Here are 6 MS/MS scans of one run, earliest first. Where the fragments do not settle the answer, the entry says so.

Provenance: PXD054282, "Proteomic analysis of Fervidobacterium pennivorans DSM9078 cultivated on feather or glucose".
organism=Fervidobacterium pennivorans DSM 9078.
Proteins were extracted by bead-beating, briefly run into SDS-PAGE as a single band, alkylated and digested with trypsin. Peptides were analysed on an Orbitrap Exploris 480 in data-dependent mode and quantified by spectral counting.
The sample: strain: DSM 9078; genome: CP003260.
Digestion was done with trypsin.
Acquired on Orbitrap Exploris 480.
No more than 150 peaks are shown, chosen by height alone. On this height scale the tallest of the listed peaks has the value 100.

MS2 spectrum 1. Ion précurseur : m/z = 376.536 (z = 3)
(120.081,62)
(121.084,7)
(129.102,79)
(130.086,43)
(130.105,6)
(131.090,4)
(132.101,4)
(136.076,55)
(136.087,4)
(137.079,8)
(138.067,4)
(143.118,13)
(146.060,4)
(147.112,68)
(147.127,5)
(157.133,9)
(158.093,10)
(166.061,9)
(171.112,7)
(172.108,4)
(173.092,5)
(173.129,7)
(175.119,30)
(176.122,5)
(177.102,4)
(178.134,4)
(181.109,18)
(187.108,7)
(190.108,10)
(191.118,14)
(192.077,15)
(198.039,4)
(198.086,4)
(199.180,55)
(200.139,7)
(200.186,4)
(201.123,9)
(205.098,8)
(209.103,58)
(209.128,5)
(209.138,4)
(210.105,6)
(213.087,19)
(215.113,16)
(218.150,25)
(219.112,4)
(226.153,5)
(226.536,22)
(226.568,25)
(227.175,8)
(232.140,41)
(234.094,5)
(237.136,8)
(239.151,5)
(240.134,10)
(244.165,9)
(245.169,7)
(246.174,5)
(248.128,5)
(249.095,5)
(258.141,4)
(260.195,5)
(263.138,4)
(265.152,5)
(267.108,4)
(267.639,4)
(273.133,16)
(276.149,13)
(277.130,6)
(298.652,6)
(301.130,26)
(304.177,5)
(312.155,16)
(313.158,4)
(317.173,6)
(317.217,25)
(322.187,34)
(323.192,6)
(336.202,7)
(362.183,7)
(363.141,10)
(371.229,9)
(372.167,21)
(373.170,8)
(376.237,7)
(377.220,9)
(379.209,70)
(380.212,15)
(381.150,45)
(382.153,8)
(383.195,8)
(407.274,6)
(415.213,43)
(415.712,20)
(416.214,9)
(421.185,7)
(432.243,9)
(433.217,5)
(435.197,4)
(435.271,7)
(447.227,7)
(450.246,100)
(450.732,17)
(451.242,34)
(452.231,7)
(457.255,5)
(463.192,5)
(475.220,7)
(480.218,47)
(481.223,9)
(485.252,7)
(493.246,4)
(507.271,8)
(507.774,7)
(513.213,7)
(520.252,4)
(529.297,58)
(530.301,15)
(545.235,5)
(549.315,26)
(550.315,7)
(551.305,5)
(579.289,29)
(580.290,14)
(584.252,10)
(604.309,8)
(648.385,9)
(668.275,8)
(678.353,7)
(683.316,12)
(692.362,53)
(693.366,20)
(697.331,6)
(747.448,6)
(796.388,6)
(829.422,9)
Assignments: 120.08 is Imm-F, 121.08 is Imm-F isotope, 158.09 is y1-NH3, 175.12 is y1, 176.12 is y1 isotope, 190.11 is y3++, 215.11 is y2-NH3, 232.14 is y2, 336.20 is HVV internal, 362.18 is y3-NH3, 363.14 is b3-H2O, 379.21 is y3, 380.21 is y3 isotope, 381.15 is b3, 382.15 is b3 isotope, 433.22 is y4-NH3, 450.25 is y4, 463.19 is b4-NH3, 480.22 is b4, 481.22 is b4 isotope, 549.32 is y5, 550.32 is y5 isotope, 579.29 is b5, 580.29 is b5 isotope, 648.39 is y6, 678.35 is b6, 747.45 is y7
Interpretation: NEHVVVAFGR (0.99)
PTMs: none; Matched intensity: 30%; Bond coverage: 7 of 9; Protein: 4-alpha-L-fucosyltransferase (Fuc4NAc transferase) (Ferpe_1102, H9UCG3); Location: 29-38
Probably co-isolated: LLAHYPDVAK, charge 3, m/z 376.21; its peaks: 147.11 is y1, 218.15 is y2, 227.18 is b2, 317.22 is y3, 432.24 is y4, 435.27 is b4, 529.30 is y5, 692.36 is y6, 829.42 is y7

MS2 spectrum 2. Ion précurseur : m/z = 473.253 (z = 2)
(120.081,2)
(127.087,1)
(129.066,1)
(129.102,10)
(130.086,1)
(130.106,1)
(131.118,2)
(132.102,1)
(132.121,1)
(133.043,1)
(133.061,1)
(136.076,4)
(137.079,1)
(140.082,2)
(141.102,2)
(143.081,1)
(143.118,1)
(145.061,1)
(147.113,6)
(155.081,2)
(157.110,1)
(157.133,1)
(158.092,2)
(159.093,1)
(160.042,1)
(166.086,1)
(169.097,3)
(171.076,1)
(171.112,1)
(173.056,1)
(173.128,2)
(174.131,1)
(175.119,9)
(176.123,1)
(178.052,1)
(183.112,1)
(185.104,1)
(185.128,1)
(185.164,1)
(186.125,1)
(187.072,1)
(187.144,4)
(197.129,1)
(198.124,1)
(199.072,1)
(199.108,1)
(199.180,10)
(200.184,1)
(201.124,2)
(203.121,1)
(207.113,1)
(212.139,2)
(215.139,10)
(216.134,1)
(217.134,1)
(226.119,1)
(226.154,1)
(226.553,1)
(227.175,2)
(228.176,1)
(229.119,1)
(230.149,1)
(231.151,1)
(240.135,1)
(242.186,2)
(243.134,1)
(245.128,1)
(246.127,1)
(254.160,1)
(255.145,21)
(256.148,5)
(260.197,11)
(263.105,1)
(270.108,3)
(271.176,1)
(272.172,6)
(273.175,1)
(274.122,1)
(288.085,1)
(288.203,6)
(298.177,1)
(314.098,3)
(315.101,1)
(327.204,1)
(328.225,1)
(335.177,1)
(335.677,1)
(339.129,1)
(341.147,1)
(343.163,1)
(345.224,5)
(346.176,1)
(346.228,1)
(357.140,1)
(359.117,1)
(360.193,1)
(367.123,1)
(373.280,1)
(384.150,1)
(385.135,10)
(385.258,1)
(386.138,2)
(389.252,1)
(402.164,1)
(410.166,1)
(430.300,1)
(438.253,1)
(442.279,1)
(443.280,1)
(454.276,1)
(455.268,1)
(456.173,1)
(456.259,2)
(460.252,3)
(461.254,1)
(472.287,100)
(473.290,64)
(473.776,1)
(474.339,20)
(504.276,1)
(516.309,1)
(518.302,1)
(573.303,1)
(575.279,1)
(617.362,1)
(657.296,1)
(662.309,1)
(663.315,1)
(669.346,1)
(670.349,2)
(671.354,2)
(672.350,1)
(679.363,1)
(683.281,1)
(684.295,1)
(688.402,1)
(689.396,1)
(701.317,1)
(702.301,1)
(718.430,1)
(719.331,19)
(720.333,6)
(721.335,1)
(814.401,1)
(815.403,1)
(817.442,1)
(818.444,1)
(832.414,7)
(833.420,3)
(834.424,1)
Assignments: 157.11 is y1-H2O, 158.09 is y1-NH3, 159.09 is y1-NH3 isotope, 175.12 is y1, 176.12 is y1 isotope, 199.18 is a2, 200.18 is a2 isotope, 227.18 is b2, 271.18 is y2-NH3, 288.20 is y2, 345.22 is y3, 346.23 is y3 isotope, 460.25 is y4, 461.25 is y4 isotope, 575.28 is y5, 662.31 is y6, 663.32 is y6 isotope, 701.32 is y7-H2O, 702.30 is y7-NH3, 719.33 is y7, 720.33 is y7 isotope, 721.34 is y7 2nd isotope, 814.40 is y8-H2O, 815.40 is y8-H2O isotope, 832.41 is y8, 833.42 is y8 isotope, 834.42 is y8 2nd isotope
Interpretation: ILGSDDGLR (0.99)
PTMs: none; Matched intensity: 19%; Bond coverage: 8 of 8; Protein: Phosphoribosylformylglycinamidine synthase subunit PurQ (purQ, H9UD58); Location: 194-202

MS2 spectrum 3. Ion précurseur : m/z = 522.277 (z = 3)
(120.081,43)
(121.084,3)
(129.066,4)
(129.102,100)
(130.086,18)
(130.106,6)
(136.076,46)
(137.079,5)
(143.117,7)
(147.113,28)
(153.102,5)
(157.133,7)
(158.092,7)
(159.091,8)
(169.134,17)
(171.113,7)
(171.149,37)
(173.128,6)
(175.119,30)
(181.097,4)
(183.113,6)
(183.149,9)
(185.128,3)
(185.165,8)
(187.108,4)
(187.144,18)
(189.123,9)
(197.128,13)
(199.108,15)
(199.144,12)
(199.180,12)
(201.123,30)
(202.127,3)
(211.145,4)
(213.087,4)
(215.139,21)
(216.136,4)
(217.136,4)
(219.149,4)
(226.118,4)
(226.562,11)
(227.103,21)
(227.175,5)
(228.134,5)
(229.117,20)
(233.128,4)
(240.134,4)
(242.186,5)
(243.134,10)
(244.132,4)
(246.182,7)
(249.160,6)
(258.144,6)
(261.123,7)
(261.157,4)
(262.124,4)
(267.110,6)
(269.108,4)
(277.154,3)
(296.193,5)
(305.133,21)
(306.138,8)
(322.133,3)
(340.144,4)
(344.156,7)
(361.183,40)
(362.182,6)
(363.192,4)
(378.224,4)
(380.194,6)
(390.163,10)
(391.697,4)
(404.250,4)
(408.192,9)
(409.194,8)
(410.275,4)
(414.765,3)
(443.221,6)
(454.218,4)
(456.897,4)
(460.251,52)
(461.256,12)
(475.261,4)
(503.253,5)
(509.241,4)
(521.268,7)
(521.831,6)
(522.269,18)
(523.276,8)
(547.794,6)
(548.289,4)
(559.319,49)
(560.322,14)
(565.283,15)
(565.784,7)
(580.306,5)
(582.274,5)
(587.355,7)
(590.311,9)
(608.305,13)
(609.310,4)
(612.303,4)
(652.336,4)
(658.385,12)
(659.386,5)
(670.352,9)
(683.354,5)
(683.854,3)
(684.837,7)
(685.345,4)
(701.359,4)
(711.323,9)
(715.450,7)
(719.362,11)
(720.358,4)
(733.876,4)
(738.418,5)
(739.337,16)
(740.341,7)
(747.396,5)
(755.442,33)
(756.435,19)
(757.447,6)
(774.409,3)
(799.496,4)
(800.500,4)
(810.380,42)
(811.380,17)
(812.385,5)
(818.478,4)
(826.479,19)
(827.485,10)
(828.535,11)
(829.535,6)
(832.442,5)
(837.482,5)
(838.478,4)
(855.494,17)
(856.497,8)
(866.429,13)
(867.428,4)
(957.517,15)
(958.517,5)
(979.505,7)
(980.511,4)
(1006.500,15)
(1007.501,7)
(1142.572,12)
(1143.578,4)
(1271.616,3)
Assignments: 158.09 is y1-NH3, 175.12 is y1, 181.10 is y3++, 201.12 is a2, 202.13 is a2 isotope, 229.12 is b2, 340.14 is HMA internal, 344.16 is y3-NH3, 361.18 is y3, 362.18 is IEH-H2O internal, 378.22 is y7++, 380.19 is IEH internal, 443.22 is y4-NH3, 454.22 is b8++, 460.25 is y4, 461.26 is y4 isotope, 547.79 is y10++, 559.32 is y5, 560.32 is y5 isotope, 580.31 is a5, 608.31 is b5, 609.31 is b5 isotope, 658.39 is y6, 659.39 is y6 isotope, 738.42 is y7-NH3, 739.34 is b6, 740.34 is b6 isotope, 755.44 is y7, 810.38 is b7, 811.38 is b7 isotope, 812.39 is b7 2nd isotope, 826.48 is y8, 827.49 is y8 isotope, 957.52 is y9, 958.52 is y9 isotope, 1006.50 is b9, 1007.50 is b9 isotope
Interpretation: VEIEHMAPVVVGER (0.99)
PTMs: none; Matched intensity: 34%; Bond coverage: 10 of 13; Protein: Thioesterase (Ferpe_0401, H9UAJ8); Location: 68-81
Probably co-isolated: VVPEYLFEGEKEK, charge 3, m/z 522.94; its peaks: 147.11 is y1, 199.14 is b2, 404.25 is y3, 590.31 is y5, 866.43 is y7, 979.51 is y8, 1142.57 is y9, 1271.62 is y10

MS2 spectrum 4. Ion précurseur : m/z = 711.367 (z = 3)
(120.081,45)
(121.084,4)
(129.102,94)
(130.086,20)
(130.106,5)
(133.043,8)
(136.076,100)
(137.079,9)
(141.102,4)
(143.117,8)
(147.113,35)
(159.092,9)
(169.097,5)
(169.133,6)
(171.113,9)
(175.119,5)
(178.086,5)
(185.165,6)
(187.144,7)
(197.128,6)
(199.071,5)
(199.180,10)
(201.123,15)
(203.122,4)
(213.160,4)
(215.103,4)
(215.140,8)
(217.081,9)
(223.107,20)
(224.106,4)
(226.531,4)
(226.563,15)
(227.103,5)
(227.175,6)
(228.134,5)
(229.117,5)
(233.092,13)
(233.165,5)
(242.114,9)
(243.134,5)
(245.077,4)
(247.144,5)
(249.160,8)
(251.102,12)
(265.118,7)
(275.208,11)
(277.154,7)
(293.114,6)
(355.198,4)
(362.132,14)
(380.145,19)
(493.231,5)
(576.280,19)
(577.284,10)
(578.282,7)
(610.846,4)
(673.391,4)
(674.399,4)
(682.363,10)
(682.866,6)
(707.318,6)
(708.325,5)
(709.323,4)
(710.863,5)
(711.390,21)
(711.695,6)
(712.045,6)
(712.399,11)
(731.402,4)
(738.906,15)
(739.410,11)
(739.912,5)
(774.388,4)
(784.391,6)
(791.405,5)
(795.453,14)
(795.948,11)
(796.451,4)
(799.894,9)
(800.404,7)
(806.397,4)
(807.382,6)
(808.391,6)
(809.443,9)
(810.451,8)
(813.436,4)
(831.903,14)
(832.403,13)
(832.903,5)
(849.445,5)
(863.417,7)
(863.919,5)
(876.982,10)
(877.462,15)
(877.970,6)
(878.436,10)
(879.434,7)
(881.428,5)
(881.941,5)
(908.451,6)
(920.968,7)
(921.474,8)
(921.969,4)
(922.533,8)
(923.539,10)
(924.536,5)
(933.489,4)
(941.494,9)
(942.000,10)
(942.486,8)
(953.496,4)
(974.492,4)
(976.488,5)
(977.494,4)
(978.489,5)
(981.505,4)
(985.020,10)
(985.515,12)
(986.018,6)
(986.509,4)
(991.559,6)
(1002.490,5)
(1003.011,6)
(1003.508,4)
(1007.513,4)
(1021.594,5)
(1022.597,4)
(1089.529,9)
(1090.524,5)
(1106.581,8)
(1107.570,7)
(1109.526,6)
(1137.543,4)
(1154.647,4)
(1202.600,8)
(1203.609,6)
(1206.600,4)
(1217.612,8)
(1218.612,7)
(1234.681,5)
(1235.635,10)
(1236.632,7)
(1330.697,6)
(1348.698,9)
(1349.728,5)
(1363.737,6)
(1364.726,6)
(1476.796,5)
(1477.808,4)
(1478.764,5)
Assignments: none made
Interpretation: no peptide assigned

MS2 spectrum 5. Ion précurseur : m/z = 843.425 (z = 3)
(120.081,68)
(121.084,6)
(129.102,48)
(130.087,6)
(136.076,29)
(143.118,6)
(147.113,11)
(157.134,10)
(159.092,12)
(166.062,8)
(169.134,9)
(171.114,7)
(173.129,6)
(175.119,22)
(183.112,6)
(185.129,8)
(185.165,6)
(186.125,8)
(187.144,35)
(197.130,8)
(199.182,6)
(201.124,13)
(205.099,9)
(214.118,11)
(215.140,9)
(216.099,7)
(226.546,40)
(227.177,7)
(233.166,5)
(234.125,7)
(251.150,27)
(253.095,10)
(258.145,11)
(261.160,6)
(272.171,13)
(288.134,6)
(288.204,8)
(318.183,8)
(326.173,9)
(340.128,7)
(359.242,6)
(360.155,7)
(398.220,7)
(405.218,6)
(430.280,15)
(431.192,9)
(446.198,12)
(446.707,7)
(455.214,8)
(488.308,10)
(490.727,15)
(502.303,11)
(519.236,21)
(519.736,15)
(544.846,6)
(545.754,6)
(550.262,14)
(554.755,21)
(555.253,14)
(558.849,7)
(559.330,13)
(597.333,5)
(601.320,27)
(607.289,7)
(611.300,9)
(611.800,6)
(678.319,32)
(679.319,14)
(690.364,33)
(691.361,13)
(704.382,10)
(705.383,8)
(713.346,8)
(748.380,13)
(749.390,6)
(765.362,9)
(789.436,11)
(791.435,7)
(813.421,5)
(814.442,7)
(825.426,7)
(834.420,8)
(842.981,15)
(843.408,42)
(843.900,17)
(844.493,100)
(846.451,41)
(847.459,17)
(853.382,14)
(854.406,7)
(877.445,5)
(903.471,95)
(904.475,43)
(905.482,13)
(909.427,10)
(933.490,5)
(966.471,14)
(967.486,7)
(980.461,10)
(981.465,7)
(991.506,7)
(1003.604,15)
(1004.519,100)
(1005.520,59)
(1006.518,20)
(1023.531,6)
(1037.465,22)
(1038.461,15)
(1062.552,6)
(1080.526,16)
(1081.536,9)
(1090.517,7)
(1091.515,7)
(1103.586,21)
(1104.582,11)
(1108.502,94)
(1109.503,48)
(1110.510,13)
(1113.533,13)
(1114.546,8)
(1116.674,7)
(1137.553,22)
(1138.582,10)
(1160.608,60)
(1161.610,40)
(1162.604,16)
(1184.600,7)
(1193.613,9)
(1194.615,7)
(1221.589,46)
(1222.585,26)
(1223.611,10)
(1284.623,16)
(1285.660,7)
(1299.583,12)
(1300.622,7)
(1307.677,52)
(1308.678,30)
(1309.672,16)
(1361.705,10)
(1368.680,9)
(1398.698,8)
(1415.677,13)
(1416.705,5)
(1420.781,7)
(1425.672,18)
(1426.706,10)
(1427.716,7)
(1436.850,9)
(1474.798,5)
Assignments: 120.08 is Imm-F, 121.08 is Imm-F isotope, 143.12 is LG-CO internal, 157.13 is AI-CO internal, 171.11 is LG internal, 173.13 is VT-CO internal, 175.12 is y1, 183.11 is VT-H2O internal, 185.13 is AI internal, 201.12 is VT internal, 205.10 is FG internal, 214.12 is GGV internal, 216.10 is GAS internal, 233.17 is IF-CO internal, 253.10 is b2, 258.15 is GVT internal, 261.16 is IF internal, 288.20 is y2, 318.18 is IFG internal, 340.13 is b3, 359.24 is y3, 405.22 is FGVT internal, 430.28 is y4, 446.20 is b10-H2O++, 455.21 is b10++, 490.73 is b11++, 519.24 is b12++, 519.74 is b12++ isotope, 545.75 is b13-H2O++, 550.26 is b5, 554.76 is b13++, 555.25 is b13++ isotope, 559.33 is y5, 607.29 is b6, 611.30 is b14++, 611.80 is b14++ isotope, 678.32 is b7, 679.32 is b7 isotope, 690.36 is y6, 691.36 is y6 isotope, 713.35 is b16++, 765.36 is b8, 789.44 is y7, 846.45 is y8, 847.46 is y8 isotope, 903.47 is y9, 904.48 is y9 isotope, 905.48 is y9 2nd isotope, 980.46 is b11, 981.47 is b11 isotope, 1004.52 is y10, 1005.52 is y10 isotope, 1006.52 is y10 2nd isotope, 1037.47 is b12, 1038.46 is b12 isotope, 1103.59 is y11, 1104.58 is y11 isotope, 1108.50 is b13, 1109.50 is b13 isotope, 1110.51 is b13 2nd isotope, 1138.58 is y25++, 1160.61 is y12, 1161.61 is y12 isotope, 1162.60 is y12 2nd isotope, 1221.59 is b14, 1222.59 is b14 isotope, 1307.68 is y13, 1308.68 is y13 isotope, 1309.67 is y13 2nd isotope, 1368.68 is b15, 1420.78 is y14, 1425.67 is b16, 1474.80 is y15-NH3
Interpretation: HDSPLGASSGAGAIFGVTGGVMEAALR (0.99)
PTMs: none; Matched intensity: 61%; Bond coverage: 23 of 26; Protein: Hydrogenase, Fe-only (Ferpe_0291, H9UA89); Location: 402-428

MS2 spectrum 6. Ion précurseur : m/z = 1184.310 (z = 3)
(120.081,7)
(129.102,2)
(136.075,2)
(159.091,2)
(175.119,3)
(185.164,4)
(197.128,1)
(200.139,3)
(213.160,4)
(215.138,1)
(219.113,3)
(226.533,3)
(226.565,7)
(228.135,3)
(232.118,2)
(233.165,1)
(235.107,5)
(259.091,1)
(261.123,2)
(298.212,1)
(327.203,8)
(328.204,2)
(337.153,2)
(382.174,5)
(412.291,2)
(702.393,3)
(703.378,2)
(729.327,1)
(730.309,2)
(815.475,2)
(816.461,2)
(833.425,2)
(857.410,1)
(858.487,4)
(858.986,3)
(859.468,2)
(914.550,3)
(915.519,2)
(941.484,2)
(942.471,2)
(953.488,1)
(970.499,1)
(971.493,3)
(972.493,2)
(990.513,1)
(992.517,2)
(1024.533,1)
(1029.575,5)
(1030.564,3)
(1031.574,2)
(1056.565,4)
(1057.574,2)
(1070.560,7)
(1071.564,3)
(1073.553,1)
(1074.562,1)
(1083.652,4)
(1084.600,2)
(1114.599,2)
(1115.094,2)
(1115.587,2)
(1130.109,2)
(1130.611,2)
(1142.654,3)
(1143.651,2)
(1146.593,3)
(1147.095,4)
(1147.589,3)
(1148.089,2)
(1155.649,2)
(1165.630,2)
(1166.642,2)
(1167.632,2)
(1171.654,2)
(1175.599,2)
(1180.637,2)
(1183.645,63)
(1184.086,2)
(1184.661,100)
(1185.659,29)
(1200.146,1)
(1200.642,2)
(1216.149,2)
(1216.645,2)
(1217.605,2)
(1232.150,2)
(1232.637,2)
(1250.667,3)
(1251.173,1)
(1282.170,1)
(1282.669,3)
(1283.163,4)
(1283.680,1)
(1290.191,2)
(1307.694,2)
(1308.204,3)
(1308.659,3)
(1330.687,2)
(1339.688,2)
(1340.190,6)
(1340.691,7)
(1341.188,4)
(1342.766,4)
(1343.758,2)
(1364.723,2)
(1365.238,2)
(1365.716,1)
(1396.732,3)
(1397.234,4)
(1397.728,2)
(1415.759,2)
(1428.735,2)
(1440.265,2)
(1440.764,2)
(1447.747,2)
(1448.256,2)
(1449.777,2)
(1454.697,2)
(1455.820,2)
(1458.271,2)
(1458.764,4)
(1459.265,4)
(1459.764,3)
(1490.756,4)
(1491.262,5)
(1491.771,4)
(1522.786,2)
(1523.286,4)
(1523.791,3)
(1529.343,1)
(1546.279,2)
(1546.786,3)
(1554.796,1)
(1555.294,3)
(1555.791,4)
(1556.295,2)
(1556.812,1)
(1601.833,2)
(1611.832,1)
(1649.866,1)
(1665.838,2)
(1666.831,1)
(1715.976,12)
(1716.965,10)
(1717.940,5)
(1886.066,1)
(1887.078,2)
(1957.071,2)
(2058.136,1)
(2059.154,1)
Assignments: 120.08 is Imm-F, 136.08 is Imm-Y, 175.12 is y1, 235.11 is b2, 382.17 is b3, 702.39 is y6, 815.48 is y7, 858.49 is y15++, 858.99 is y15++ isotope, 914.55 is y8, 1029.58 is y9, 1142.65 is y10, 1143.65 is y10 isotope, 1342.77 is y12, 1665.84 is b16, 1666.83 is b16 isotope, 1715.98 is y15, 1716.97 is y15 isotope, 1886.07 is y17, 1887.08 is y17 isotope, 1957.07 is y18, 2058.14 is y19, 2059.15 is y19 isotope
Interpretation: YAFITNNGSEIGIITAGLPYLSLLDVLGENVKR (0.90)
PTMs: none; Matched intensity: 15%; Bond coverage: 13 of 32; Protein: Indolepyruvate oxidoreductase subunit IorA (Ferpe_0303, H9UAA1); Location: 237-269